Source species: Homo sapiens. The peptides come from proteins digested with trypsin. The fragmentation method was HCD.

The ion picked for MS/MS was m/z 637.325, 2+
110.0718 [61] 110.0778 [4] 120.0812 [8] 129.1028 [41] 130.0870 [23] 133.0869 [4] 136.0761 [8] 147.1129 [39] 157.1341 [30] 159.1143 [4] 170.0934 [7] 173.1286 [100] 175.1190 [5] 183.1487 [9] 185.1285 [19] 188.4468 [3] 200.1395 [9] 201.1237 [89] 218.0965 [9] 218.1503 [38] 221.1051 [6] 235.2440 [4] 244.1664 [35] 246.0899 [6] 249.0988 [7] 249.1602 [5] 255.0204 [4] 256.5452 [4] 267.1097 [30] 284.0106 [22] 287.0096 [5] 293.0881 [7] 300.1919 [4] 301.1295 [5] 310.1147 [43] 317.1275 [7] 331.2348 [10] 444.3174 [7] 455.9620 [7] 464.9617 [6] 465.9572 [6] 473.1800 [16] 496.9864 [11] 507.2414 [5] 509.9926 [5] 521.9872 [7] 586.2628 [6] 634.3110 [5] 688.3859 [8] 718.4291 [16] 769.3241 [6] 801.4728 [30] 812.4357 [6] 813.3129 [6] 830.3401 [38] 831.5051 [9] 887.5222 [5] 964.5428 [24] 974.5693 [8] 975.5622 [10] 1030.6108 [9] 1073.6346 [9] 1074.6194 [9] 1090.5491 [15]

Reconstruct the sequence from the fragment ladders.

Precursor record: m/z 637.325 | charge 2+ | neutral mass 1272.635 Da.

y series, read from the C-terminus, beginning at water plus a proton (19.018):
y1 147.1129: +128.0951 = K
y2 218.1503: +71.0374 = A
y3 331.2348: +113.0845 = L/I
y4 444.3174: +113.0826 = L/I
y6 688.3859: +244.0685 = perhaps D + E, or M(+15.99) + P (order unknown)
y7 801.4728: +113.0869 = L/I
y8 964.5428: +163.0700 = Y
Beyond the last y ion, up to the whole peptide (MH+): 309.10 = a gap (residues unknown)

Take a proton (1.007) as the start and read the b series from the N-terminus:
b? 310.1147: +309.1074 = a gap (residues unknown)
b? 473.1800: +163.0653 = Y
b? 586.2628: +113.0828 = L/I
b? 830.3401: +244.0773 = perhaps D + E, or M(+15.99) + P (order unknown)

Partial sequence: <gap 309.1074>YL<gap 244.0773>LLAK. Mass does not tell L from I, so L stands for either.

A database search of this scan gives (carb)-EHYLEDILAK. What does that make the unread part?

Gap 309.1074 -> (carb)-EH (309.107)
Gap 244.0773 -> ED (244.070)
Peptide mass: 1272.635 Da (calculated).

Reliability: 0.99
Interpreted peaks: 110.0718 immonium H, 129.1028 y1-H2O, 130.0870 y1-NH3, 136.0761 immonium Y, 147.1129 y1, 157.1341 int(LA-CO), 185.1285 int(LA), 200.1395 y2-H2O, 201.1237 y2-NH3, 218.1503 y2, 301.1295 int(HY), 310.1147 b2, 331.2348 y3, 444.3174 y4, 473.1800 b3, 586.2628 b4, 688.3859 y6, 801.4728 y7, 830.3401 b6, 964.5428 y8